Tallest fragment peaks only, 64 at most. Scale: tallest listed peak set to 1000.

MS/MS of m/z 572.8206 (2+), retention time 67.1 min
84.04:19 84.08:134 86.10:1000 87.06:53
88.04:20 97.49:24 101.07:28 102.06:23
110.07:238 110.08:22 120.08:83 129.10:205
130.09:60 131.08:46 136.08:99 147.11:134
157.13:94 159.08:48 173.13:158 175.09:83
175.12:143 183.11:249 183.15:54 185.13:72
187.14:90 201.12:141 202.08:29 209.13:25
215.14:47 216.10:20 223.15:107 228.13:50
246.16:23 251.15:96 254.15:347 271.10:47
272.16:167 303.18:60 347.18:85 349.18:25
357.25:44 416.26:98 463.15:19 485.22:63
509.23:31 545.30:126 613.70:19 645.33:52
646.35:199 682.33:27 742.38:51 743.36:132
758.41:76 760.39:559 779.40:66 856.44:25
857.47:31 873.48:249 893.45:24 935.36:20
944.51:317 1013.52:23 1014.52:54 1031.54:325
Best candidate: ISALNTEIQR, 99%
Chemical formula: C48H85N15O17 | Calculated monoisotopic mass: 1143.6248 Da | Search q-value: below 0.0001 | Organism: Saccharomyces cerevisiae | Precursor neutral mass: 1143.627 Da
Explained peaks: y1 +R at 175.12, y2 +Q at 303.18, y3 +I at 416.26, y4 +E at 545.30, y5 +T at 646.35, y6 +N at 760.39, y7 +L at 873.48, y8 +A at 944.51, y9 +S at 1031.54, b2 +IS at 201.12, b3 +A at 272.16, y6-18 at 742.38, y6-17 at 743.36, y7-17 at 856.44, y9-17 at 1014.52, b2-18 at 183.11, b3-18 at 254.15, a2 at 173.13, int(SA-28) at 131.08, int(AL-28) at 157.13, int(SA) at 159.08, int(AL) at 185.13, int(NT) at 216.10, int(LN) at 228.13, imm(E-18) at 84.04, imm(L/I) at 86.10, imm(N) at 87.06, imm(Q) at 101.07, imm(E) at 102.06

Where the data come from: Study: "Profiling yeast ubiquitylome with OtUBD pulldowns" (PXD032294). The sample was obtained from Saccharomyces cerevisiae. Digested with trypsin. What were the spectra measured on? Q Exactive.